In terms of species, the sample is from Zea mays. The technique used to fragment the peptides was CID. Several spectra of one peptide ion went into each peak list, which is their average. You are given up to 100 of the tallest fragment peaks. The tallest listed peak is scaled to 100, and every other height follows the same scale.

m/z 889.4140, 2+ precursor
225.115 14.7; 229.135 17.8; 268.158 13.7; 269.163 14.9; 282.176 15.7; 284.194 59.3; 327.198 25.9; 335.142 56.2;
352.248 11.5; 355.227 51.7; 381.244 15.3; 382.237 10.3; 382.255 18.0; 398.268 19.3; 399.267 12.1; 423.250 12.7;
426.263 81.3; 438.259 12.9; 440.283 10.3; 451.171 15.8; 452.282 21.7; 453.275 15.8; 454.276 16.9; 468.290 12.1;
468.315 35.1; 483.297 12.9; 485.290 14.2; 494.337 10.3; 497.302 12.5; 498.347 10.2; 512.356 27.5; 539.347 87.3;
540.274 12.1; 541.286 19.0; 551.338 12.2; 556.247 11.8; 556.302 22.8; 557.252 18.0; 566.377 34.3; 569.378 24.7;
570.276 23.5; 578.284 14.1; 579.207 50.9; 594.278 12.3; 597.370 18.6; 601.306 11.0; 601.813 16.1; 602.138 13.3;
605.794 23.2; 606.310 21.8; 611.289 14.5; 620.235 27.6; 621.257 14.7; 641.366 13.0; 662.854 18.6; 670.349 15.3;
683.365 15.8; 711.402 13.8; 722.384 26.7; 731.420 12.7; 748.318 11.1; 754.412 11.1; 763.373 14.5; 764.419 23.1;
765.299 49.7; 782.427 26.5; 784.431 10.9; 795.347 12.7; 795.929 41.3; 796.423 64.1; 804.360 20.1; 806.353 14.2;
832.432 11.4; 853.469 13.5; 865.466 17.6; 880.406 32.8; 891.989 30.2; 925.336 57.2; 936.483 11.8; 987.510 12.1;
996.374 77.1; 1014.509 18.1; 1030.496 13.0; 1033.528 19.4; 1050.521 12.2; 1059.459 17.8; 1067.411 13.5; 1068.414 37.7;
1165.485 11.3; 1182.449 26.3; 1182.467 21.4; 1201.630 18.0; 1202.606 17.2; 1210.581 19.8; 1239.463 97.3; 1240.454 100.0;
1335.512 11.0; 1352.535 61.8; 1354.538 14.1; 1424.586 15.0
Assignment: AVLAALGDAAC[Carbamidomethyl]SVEDC[Carbamidomethyl]R 0.99
Matched intensity: 44%; Residues whose order the peaks leave open: A1-V2, S12-V13, E14-D15, C16-R17
Peak annotations:
284.194	b(3)
335.142	y(2)
355.227	b(4)
398.268	a(5)
426.263	b(5)
539.347	b(6)
579.207	y(4)
620.235	y(11)(2+)
711.402	b(8)
764.419	b(9)-18
765.299	y(6)
782.427	b(9)
795.347	y(15)-18(2+)
804.360	y(15)(2+)
853.469	b(10)
880.406	precursor-18(2+)
925.336	y(7)
996.374	y(8)
1067.411	y(9)
1182.449	y(10)
1239.463	y(11)
1240.454	y(11) M+1
1335.512	y(12)-17
1352.535	y(12)